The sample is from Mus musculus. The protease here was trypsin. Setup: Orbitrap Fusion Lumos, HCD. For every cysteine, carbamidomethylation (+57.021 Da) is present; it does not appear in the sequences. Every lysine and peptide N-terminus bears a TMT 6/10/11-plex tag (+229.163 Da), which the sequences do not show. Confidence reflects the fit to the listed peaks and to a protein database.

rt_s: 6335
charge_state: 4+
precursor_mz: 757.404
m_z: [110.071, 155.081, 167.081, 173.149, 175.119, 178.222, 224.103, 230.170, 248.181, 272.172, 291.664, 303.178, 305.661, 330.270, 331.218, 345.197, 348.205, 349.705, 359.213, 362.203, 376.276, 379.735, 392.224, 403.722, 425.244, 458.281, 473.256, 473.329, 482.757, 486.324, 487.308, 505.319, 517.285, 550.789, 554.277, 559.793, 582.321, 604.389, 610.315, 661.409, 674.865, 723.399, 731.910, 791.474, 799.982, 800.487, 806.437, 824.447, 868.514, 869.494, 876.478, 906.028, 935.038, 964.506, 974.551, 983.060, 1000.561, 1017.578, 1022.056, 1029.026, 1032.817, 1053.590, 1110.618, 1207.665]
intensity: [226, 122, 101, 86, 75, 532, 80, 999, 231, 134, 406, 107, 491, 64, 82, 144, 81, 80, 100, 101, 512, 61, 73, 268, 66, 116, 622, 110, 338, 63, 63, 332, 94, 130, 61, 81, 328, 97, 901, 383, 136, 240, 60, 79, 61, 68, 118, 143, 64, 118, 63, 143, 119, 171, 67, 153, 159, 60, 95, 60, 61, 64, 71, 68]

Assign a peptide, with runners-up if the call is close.
ENHLTAS(+79.97)PGPDQKLNQPGVEK
Posterior probability: 0.95

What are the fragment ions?
H immonium 110.071, internal-PG 155.081, intact tag 230.170, b3^2 305.661, a1 331.218, b1 359.213, b4^2 362.203, y1 376.276, y5^2 379.735, b5-18^2 403.722, b2 473.256, b7-98^2 482.757, internal-QK 486.324, y2-18 487.308, y2 505.319, b9-98^2 559.793, a3 582.321, y3 604.389, b3 610.315, y4 661.409, b4 723.399, y10-17^2 791.474, y10^2 799.982, y10^2 isotope 800.487, y18^3 806.437, b5 824.447, y6-18 868.514, y6-17 869.494, y12^2 906.028, b7-98 964.506, y14-17^2 974.551, y14^2 983.060, y7 1000.561, y15-98^2 1017.578, b15-98^2 1022.056

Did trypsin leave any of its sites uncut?
1, after K13.

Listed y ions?
y1, y2, y3, y4, y5, y7, y10, y12, y14 and y18.